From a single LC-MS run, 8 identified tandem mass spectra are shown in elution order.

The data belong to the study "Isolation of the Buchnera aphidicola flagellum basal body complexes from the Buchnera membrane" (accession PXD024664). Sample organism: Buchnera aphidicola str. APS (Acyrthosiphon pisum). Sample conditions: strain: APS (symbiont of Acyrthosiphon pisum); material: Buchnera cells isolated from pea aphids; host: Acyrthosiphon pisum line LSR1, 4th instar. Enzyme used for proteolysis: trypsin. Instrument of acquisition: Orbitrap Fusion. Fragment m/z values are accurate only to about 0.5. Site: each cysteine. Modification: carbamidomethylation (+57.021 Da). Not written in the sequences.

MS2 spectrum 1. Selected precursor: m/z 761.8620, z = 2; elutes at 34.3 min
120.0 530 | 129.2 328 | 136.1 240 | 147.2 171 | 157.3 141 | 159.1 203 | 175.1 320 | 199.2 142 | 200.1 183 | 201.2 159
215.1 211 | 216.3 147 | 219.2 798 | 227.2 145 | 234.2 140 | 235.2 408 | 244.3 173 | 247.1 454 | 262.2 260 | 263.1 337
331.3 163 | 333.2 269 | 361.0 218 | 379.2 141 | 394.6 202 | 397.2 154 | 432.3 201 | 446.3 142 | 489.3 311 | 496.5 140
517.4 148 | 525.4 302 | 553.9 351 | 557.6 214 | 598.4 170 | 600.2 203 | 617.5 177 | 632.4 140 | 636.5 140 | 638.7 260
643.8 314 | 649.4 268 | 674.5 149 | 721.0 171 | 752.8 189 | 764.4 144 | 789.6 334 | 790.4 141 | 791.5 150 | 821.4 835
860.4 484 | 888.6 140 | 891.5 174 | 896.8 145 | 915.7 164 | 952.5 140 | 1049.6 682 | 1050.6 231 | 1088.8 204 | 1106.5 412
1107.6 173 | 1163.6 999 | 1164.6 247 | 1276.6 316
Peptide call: FVIGGPMGDCGVTGR
Confidence: 99%
Fragment ions:
120.0 530 "?" | 129.2 328 "?" | 136.1 240 "?" | 147.2 171 "?" | 157.3 141 "?" | 159.1 203 "?" | 175.1 320 "y1" | 199.2 142 "?" | 200.1 183 "?" | 201.2 159 "?"
215.1 211 "y2-NH3" | 216.3 147 "?" | 219.2 798 "a2" | 227.2 145 "?" | 234.2 140 "?" | 235.2 408 "?" | 244.3 173 "?" | 247.1 454 "b2" | 262.2 260 "?" | 263.1 337 "?"
331.3 163 "?" | 333.2 269 "y3" | 361.0 218 "?" | 379.2 141 "?" | 394.6 202 "?" | 397.2 154 "?" | 432.3 201 "y4" | 446.3 142 "a5" | 489.3 311 "y5" | 496.5 140 "?"
517.4 148 "?" | 525.4 302 "y10^2" | 553.9 351 "y11^2" | 557.6 214 "?" | 598.4 170 "?" | 600.2 203 "?" | 617.5 177 "?" | 632.4 140 "y6-NH3" | 636.5 140 "?" | 638.7 260 "y13^2"
643.8 314 "?" | 649.4 268 "y6" | 674.5 149 "?" | 721.0 171 "?" | 752.8 189 "precursor-H2O^2" | 764.4 144 "y7" | 789.6 334 "?" | 790.4 141 "?" | 791.5 150 "?" | 821.4 835 "y8"
860.4 484 "?" | 888.6 140 "?" | 891.5 174 "?" | 896.8 145 "?" | 915.7 164 "?" | 952.5 140 "y9" | 1049.6 682 "y10" | 1050.6 231 "y10 13C" | 1088.8 204 "?" | 1106.5 412 "y11"
1107.6 173 "y11 13C" | 1163.6 999 "y12" | 1164.6 247 "y12 13C" | 1276.6 316 "y13"

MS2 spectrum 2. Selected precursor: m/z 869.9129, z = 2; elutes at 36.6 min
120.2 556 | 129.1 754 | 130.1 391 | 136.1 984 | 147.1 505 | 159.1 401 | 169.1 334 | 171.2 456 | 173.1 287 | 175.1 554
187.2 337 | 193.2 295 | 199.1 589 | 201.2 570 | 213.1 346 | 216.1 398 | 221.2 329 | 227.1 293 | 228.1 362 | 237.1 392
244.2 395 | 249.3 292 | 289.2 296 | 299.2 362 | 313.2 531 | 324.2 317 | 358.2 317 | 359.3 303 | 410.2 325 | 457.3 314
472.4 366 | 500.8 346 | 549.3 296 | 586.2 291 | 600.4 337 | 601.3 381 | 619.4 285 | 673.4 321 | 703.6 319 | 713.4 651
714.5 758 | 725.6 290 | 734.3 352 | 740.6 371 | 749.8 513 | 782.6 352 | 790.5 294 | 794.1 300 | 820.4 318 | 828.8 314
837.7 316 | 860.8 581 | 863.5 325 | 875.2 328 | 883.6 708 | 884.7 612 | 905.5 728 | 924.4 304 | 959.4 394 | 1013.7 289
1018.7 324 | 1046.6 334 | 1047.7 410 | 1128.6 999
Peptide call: VHSECLTGDAFFSLR
Confidence: 98%
Fragment ions:
120.2 556 "immonium F" | 129.1 754 "?" | 130.1 391 "?" | 136.1 984 "?" | 147.1 505 "?" | 159.1 401 "?" | 169.1 334 "?" | 171.2 456 "?" | 173.1 287 "?" | 175.1 554 "y1"
187.2 337 "?" | 193.2 295 "?" | 199.1 589 "?" | 201.2 570 "?" | 213.1 346 "?" | 216.1 398 "?" | 221.2 329 "?" | 227.1 293 "?" | 228.1 362 "?" | 237.1 392 "b2"
244.2 395 "?" | 249.3 292 "?" | 289.2 296 "?" | 299.2 362 "?" | 313.2 531 "?" | 324.2 317 "b3" | 358.2 317 "?" | 359.3 303 "?" | 410.2 325 "?" | 457.3 314 "?"
472.4 366 "?" | 500.8 346 "?" | 549.3 296 "?" | 586.2 291 "?" | 600.4 337 "?" | 601.3 381 "?" | 619.4 285 "?" | 673.4 321 "?" | 703.6 319 "?" | 713.4 651 "?"
714.5 758 "?" | 725.6 290 "?" | 734.3 352 "?" | 740.6 371 "y6" | 749.8 513 "?" | 782.6 352 "?" | 790.5 294 "?" | 794.1 300 "?" | 820.4 318 "y14^2" | 828.8 314 "?"
837.7 316 "?" | 860.8 581 "precursor-H2O^2" | 863.5 325 "?" | 875.2 328 "?" | 883.6 708 "?" | 884.7 612 "?" | 905.5 728 "?" | 924.4 304 "?" | 959.4 394 "?" | 1013.7 289 "y9"
1018.7 324 "?" | 1046.6 334 "?" | 1047.7 410 "?" | 1128.6 999 "?"

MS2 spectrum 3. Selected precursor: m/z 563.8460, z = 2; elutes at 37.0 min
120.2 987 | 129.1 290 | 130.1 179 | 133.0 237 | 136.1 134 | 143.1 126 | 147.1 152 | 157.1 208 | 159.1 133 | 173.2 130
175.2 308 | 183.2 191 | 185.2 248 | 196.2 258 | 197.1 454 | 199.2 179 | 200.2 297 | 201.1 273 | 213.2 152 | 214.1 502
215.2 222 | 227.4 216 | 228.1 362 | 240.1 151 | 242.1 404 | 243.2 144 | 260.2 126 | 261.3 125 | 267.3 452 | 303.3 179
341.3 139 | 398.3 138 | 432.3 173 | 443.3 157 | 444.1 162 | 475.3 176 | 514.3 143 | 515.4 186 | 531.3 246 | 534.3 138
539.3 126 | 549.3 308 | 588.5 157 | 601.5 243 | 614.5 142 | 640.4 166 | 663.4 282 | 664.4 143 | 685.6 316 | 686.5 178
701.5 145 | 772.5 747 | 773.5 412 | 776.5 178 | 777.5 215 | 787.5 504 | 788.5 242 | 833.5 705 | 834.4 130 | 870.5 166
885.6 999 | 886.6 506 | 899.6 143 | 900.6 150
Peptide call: QLPSILNTIK
Confidence: 95%
Fragment ions:
120.2 987 "?" | 129.1 290 "y1-H2O" | 130.1 179 "?" | 133.0 237 "?" | 136.1 134 "?" | 143.1 126 "?" | 147.1 152 "y1" | 157.1 208 "?" | 159.1 133 "?" | 173.2 130 "?"
175.2 308 "?" | 183.2 191 "?" | 185.2 248 "?" | 196.2 258 "?" | 197.1 454 "?" | 199.2 179 "?" | 200.2 297 "?" | 201.1 273 "?" | 213.2 152 "?" | 214.1 502 "a2"
215.2 222 "?" | 227.4 216 "?" | 228.1 362 "?" | 240.1 151 "?" | 242.1 404 "b2" | 243.2 144 "?" | 260.2 126 "y2" | 261.3 125 "?" | 267.3 452 "?" | 303.3 179 "?"
341.3 139 "?" | 398.3 138 "a4" | 432.3 173 "?" | 443.3 157 "?" | 444.1 162 "?" | 475.3 176 "y4" | 514.3 143 "?" | 515.4 186 "?" | 531.3 246 "?" | 534.3 138 "?"
539.3 126 "b5" | 549.3 308 "?" | 588.5 157 "y5" | 601.5 243 "?" | 614.5 142 "?" | 640.4 166 "?" | 663.4 282 "?" | 664.4 143 "?" | 685.6 316 "?" | 686.5 178 "?"
701.5 145 "y6" | 772.5 747 "?" | 773.5 412 "?" | 776.5 178 "?" | 777.5 215 "?" | 787.5 504 "?" | 788.5 242 "?" | 833.5 705 "?" | 834.4 130 "?" | 870.5 166 "?"
885.6 999 "y8" | 886.6 506 "y8 13C" | 899.6 143 "?" | 900.6 150 "?"

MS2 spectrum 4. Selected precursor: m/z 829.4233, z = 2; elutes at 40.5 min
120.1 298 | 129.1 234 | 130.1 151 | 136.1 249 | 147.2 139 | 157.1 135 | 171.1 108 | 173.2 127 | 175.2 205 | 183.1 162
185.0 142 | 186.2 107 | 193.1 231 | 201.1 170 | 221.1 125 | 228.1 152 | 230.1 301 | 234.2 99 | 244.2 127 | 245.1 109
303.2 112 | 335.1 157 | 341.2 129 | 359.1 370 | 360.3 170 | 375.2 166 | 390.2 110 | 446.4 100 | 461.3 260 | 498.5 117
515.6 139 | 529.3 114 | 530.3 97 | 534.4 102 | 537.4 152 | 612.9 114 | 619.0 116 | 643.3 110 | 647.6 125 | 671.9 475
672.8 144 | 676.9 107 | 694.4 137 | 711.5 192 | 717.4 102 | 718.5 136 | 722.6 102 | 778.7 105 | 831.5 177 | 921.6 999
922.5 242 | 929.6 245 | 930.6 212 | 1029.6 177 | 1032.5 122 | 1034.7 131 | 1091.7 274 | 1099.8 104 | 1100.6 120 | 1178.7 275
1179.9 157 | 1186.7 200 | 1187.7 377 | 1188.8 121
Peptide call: NDEISAVVLQVDAER
Confidence: 90%
Fragment ions:
120.1 298 "?" | 129.1 234 "?" | 130.1 151 "?" | 136.1 249 "?" | 147.2 139 "?" | 157.1 135 "y1-H2O" | 171.1 108 "?" | 173.2 127 "?" | 175.2 205 "y1" | 183.1 162 "?"
185.0 142 "?" | 186.2 107 "?" | 193.1 231 "?" | 201.1 170 "?" | 221.1 125 "?" | 228.1 152 "?" | 230.1 301 "b2" | 234.2 99 "?" | 244.2 127 "?" | 245.1 109 "?"
303.2 112 "?" | 335.1 157 "?" | 341.2 129 "b3-H2O" | 359.1 370 "b3" | 360.3 170 "?" | 375.2 166 "y3" | 390.2 110 "?" | 446.4 100 "?" | 461.3 260 "?" | 498.5 117 "?"
515.6 139 "?" | 529.3 114 "?" | 530.3 97 "?" | 534.4 102 "?" | 537.4 152 "?" | 612.9 114 "?" | 619.0 116 "?" | 643.3 110 "?" | 647.6 125 "?" | 671.9 475 "?"
672.8 144 "?" | 676.9 107 "?" | 694.4 137 "?" | 711.5 192 "?" | 717.4 102 "y6" | 718.5 136 "?" | 722.6 102 "?" | 778.7 105 "?" | 831.5 177 "?" | 921.6 999 "?"
922.5 242 "?" | 929.6 245 "y8" | 930.6 212 "?" | 1029.6 177 "?" | 1032.5 122 "?" | 1034.7 131 "?" | 1091.7 274 "?" | 1099.8 104 "y10" | 1100.6 120 "?" | 1178.7 275 "?"
1179.9 157 "?" | 1186.7 200 "y11" | 1187.7 377 "?" | 1188.8 121 "?"

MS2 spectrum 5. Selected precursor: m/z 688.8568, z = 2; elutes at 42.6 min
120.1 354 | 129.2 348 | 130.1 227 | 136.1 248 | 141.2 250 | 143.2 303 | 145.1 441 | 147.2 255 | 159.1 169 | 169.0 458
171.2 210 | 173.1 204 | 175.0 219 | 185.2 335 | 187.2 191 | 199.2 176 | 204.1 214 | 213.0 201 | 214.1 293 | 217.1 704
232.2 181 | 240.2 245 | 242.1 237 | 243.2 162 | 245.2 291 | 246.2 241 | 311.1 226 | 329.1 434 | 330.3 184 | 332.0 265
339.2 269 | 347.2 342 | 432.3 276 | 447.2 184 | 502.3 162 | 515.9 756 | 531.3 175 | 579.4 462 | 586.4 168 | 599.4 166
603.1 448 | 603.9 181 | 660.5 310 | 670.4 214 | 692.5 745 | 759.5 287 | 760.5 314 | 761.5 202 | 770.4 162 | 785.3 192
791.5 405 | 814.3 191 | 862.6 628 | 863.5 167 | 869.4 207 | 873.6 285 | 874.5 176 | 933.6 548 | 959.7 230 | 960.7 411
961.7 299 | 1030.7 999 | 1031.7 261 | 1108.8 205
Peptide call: SGSDPAAVIFDAVK
Confidence: 99%
Fragment ions:
120.1 354 "immonium F" | 129.2 348 "y1-H2O" | 130.1 227 "?" | 136.1 248 "?" | 141.2 250 "?" | 143.2 303 "?" | 145.1 441 "b2" | 147.2 255 "y1" | 159.1 169 "?" | 169.0 458 "?"
171.2 210 "?" | 173.1 204 "?" | 175.0 219 "?" | 185.2 335 "?" | 187.2 191 "?" | 199.2 176 "?" | 204.1 214 "a3" | 213.0 201 "?" | 214.1 293 "b3-H2O" | 217.1 704 "?"
232.2 181 "b3" | 240.2 245 "?" | 242.1 237 "?" | 243.2 162 "?" | 245.2 291 "?" | 246.2 241 "y2" | 311.1 226 "?" | 329.1 434 "b4-H2O" | 330.3 184 "?" | 332.0 265 "?"
339.2 269 "?" | 347.2 342 "b4" | 432.3 276 "y4" | 447.2 184 "?" | 502.3 162 "?" | 515.9 756 "y10^2" | 531.3 175 "?" | 579.4 462 "y5" | 586.4 168 "b7" | 599.4 166 "?"
603.1 448 "?" | 603.9 181 "?" | 660.5 310 "?" | 670.4 214 "?" | 692.5 745 "y6" | 759.5 287 "?" | 760.5 314 "?" | 761.5 202 "?" | 770.4 162 "?" | 785.3 192 "?"
791.5 405 "y7" | 814.3 191 "?" | 862.6 628 "y8" | 863.5 167 "y8 13C" | 869.4 207 "?" | 873.6 285 "?" | 874.5 176 "?" | 933.6 548 "y9" | 959.7 230 "?" | 960.7 411 "?"
961.7 299 "?" | 1030.7 999 "y10" | 1031.7 261 "y10 13C" | 1108.8 205 "?"

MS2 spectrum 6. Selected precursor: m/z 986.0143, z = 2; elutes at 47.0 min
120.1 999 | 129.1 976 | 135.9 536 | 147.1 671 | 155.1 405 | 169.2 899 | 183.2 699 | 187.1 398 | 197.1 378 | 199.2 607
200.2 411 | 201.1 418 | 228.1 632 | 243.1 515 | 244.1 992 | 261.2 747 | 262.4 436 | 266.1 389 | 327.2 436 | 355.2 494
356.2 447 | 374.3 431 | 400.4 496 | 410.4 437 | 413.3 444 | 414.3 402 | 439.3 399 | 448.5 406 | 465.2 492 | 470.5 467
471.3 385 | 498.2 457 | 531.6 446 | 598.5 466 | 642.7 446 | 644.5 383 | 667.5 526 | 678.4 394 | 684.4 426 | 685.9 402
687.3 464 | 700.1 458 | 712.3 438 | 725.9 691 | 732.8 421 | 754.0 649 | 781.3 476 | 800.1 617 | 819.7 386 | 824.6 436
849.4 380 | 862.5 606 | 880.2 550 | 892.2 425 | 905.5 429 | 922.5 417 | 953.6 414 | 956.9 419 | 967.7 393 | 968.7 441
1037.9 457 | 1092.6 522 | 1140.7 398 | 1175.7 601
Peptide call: KGQVFDYDLEALAFINK
Confidence: 99%
Fragment ions:
120.1 999 "immonium F" | 129.1 976 "y1-H2O" | 135.9 536 "immonium Y" | 147.1 671 "y1" | 155.1 405 "?" | 169.2 899 "?" | 183.2 699 "?" | 187.1 398 "?" | 197.1 378 "?" | 199.2 607 "?"
200.2 411 "?" | 201.1 418 "?" | 228.1 632 "?" | 243.1 515 "?" | 244.1 992 "?" | 261.2 747 "y2" | 262.4 436 "?" | 266.1 389 "?" | 327.2 436 "?" | 355.2 494 "?"
356.2 447 "?" | 374.3 431 "y3" | 400.4 496 "?" | 410.4 437 "?" | 413.3 444 "b4" | 414.3 402 "?" | 439.3 399 "?" | 448.5 406 "?" | 465.2 492 "?" | 470.5 467 "?"
471.3 385 "?" | 498.2 457 "?" | 531.6 446 "?" | 598.5 466 "?" | 642.7 446 "?" | 644.5 383 "?" | 667.5 526 "?" | 678.4 394 "?" | 684.4 426 "?" | 685.9 402 "?"
687.3 464 "?" | 700.1 458 "?" | 712.3 438 "?" | 725.9 691 "?" | 732.8 421 "?" | 754.0 649 "?" | 781.3 476 "?" | 800.1 617 "?" | 819.7 386 "?" | 824.6 436 "?"
849.4 380 "?" | 862.5 606 "?" | 880.2 550 "?" | 892.2 425 "?" | 905.5 429 "y8" | 922.5 417 "?" | 953.6 414 "?" | 956.9 419 "?" | 967.7 393 "?" | 968.7 441 "?"
1037.9 457 "?" | 1092.6 522 "?" | 1140.7 398 "?" | 1175.7 601 "?"

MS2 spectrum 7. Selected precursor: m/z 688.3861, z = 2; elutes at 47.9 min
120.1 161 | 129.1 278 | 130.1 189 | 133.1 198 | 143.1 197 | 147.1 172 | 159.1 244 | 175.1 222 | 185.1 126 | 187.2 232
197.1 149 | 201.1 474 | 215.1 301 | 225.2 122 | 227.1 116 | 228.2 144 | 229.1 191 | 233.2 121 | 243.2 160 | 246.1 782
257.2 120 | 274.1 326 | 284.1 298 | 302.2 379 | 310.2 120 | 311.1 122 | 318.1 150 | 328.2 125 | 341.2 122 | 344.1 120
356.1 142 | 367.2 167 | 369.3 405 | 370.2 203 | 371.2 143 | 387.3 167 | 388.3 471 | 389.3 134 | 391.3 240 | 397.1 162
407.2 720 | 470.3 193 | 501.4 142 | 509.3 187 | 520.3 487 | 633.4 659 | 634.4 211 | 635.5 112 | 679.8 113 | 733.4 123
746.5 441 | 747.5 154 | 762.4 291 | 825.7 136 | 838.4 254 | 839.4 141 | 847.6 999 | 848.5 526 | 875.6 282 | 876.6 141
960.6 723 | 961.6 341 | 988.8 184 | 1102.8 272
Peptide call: CLNLIEILPYK
Confidence: 99%
Fragment ions:
120.1 161 "?" | 129.1 278 "?" | 130.1 189 "?" | 133.1 198 "a1" | 143.1 197 "?" | 147.1 172 "y1" | 159.1 244 "?" | 175.1 222 "?" | 185.1 126 "?" | 187.2 232 "?"
197.1 149 "?" | 201.1 474 "?" | 215.1 301 "?" | 225.2 122 "?" | 227.1 116 "?" | 228.2 144 "?" | 229.1 191 "?" | 233.2 121 "?" | 243.2 160 "?" | 246.1 782 "a2"
257.2 120 "?" | 274.1 326 "b2" | 284.1 298 "?" | 302.2 379 "?" | 310.2 120 "y2" | 311.1 122 "?" | 318.1 150 "?" | 328.2 125 "?" | 341.2 122 "?" | 344.1 120 "?"
356.1 142 "?" | 367.2 167 "?" | 369.3 405 "?" | 370.2 203 "?" | 371.2 143 "?" | 387.3 167 "?" | 388.3 471 "b3" | 389.3 134 "b3 13C" | 391.3 240 "?" | 397.1 162 "?"
407.2 720 "y3" | 470.3 193 "?" | 501.4 142 "b4" | 509.3 187 "?" | 520.3 487 "y4" | 633.4 659 "y5" | 634.4 211 "y5 13C" | 635.5 112 "?" | 679.8 113 "?" | 733.4 123 "?"
746.5 441 "?" | 747.5 154 "?" | 762.4 291 "y6" | 825.7 136 "?" | 838.4 254 "b7-H2O" | 839.4 141 "?" | 847.6 999 "?" | 848.5 526 "?" | 875.6 282 "y7" | 876.6 141 "y7 13C"
960.6 723 "?" | 961.6 341 "?" | 988.8 184 "y8" | 1102.8 272 "?"

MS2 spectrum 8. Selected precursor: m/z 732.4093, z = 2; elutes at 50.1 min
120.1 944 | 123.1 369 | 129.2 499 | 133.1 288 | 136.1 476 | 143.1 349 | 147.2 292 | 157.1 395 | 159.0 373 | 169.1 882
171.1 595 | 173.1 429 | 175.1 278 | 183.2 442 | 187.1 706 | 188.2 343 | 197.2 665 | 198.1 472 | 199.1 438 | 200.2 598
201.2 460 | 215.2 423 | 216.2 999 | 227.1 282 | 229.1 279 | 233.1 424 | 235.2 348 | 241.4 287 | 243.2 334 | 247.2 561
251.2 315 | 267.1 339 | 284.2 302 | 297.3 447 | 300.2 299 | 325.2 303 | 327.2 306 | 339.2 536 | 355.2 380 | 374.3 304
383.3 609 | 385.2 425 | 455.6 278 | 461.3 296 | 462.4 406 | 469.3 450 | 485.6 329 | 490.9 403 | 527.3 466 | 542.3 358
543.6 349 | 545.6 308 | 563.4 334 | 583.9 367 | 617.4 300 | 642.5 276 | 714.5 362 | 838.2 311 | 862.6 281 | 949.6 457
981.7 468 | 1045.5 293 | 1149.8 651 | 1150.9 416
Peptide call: NTVSIDIIFNSLK
Confidence: 90%
Fragment ions:
120.1 944 "immonium F" | 123.1 369 "?" | 129.2 499 "y1-H2O" | 133.1 288 "?" | 136.1 476 "?" | 143.1 349 "?" | 147.2 292 "y1" | 157.1 395 "?" | 159.0 373 "?" | 169.1 882 "?"
171.1 595 "?" | 173.1 429 "?" | 175.1 278 "?" | 183.2 442 "?" | 187.1 706 "?" | 188.2 343 "?" | 197.2 665 "?" | 198.1 472 "?" | 199.1 438 "?" | 200.2 598 "?"
201.2 460 "?" | 215.2 423 "?" | 216.2 999 "b2" | 227.1 282 "?" | 229.1 279 "?" | 233.1 424 "?" | 235.2 348 "?" | 241.4 287 "?" | 243.2 334 "?" | 247.2 561 "?"
251.2 315 "?" | 267.1 339 "?" | 284.2 302 "?" | 297.3 447 "b3-H2O" | 300.2 299 "?" | 325.2 303 "?" | 327.2 306 "?" | 339.2 536 "?" | 355.2 380 "?" | 374.3 304 "?"
383.3 609 "?" | 385.2 425 "b4-NH3" | 455.6 278 "?" | 461.3 296 "y4" | 462.4 406 "?" | 469.3 450 "?" | 485.6 329 "?" | 490.9 403 "?" | 527.3 466 "?" | 542.3 358 "?"
543.6 349 "?" | 545.6 308 "?" | 563.4 334 "?" | 583.9 367 "?" | 617.4 300 "?" | 642.5 276 "?" | 714.5 362 "?" | 838.2 311 "?" | 862.6 281 "?" | 949.6 457 "y8"
981.7 468 "?" | 1045.5 293 "y9-NH3" | 1149.8 651 "y10" | 1150.9 416 "y10 13C"